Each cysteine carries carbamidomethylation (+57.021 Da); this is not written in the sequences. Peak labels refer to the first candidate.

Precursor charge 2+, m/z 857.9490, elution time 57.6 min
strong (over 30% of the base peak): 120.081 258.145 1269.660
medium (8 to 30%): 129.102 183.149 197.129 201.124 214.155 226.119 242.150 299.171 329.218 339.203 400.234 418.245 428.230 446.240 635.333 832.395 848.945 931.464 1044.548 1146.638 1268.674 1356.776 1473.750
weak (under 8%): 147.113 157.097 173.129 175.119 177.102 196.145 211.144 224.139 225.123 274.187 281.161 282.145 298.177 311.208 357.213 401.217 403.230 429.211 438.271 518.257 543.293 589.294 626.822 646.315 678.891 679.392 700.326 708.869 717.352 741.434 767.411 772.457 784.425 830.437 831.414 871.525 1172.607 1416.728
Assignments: 175.119 = y1, 274.187 = y2, 403.230 = y3, 518.257 = y4, 646.315 = y5, 832.395 = y6, 931.464 = y7, 1044.548 = y8, 1172.607 = y9, 1269.660 = y10, 635.333 = y10 2+, 1416.728 = y11, 708.869 = y11 2+, 1473.750 = y12, 242.150 = b2, 299.171 = b3, 446.240 = b4, 543.293 = b5, 626.822 = y10-NH3 2+, 224.139 = b2-H2O, 225.123 = b2-NH3, 281.161 = b3-H2O, 282.145 = b3-NH3, 428.230 = b4-H2O, 429.211 = b4-NH3, 767.411 = b7-NH3, 214.155 = a2, 418.245 = a4, 848.945 = prec-H2O 2+, 226.119 = PQ internal, 339.203 = PQI internal, 438.271 = PQIV internal, 120.081 = imm. F
Peptide matches:
* QLGFPQIVWQN[Deamidated]EVR [98%]
Molecular formula: C79H119N21O22
Bonds covered: 12 of 13
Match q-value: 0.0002

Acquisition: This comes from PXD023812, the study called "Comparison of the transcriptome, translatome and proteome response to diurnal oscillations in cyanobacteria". The sample analysed here came from Synechocystis sp. PCC 6803 substr. GT-I. The sample: strain: PCC 6803 substrain GT-I; material: cells; medium: BG-11; setting: turbidostat photobioreactor, artificial day-night light regime, 7% CO2. Proteins were cut into peptides with trypsin. The mass spectrometer used was Q Exactive HF, with HCD as the fragmentation method.